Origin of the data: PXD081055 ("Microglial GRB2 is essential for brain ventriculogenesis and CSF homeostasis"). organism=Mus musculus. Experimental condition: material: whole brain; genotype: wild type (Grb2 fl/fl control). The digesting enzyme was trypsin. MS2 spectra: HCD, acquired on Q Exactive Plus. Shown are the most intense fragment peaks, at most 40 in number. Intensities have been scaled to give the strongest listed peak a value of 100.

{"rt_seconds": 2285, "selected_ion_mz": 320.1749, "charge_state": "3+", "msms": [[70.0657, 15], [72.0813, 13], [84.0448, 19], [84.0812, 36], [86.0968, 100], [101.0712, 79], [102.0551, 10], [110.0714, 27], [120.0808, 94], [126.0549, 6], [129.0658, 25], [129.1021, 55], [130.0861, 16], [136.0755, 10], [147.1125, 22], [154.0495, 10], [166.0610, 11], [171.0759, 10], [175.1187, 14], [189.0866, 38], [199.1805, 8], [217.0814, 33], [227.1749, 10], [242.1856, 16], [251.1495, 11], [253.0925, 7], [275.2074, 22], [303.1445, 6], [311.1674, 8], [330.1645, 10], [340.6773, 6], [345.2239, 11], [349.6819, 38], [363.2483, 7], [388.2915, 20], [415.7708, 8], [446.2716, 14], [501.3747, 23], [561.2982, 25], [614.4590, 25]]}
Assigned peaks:
175.1187  y1 +R
345.2239  y3 +GL
446.2716  y4 +T
561.2982  y5 +D
349.6819  y6²⁺ +H
340.6773  y6-H2O²⁺
86.0968  L/I immonium
110.0714  H immonium
120.0808  F immonium
Top candidate: FIHDTGLR 0.99
Calculated mass: 957.5032 Da
Matched intensity: 36%
Bonds covered: 5 of 7
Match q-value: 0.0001
Protein match: Membrane-associated phosphatidylinositol transfer protein 2 (Pitpnm2, Q6ZPQ6)
Organism: Mus musculus
Residues the ladder does not order: F1-I2, G6-L7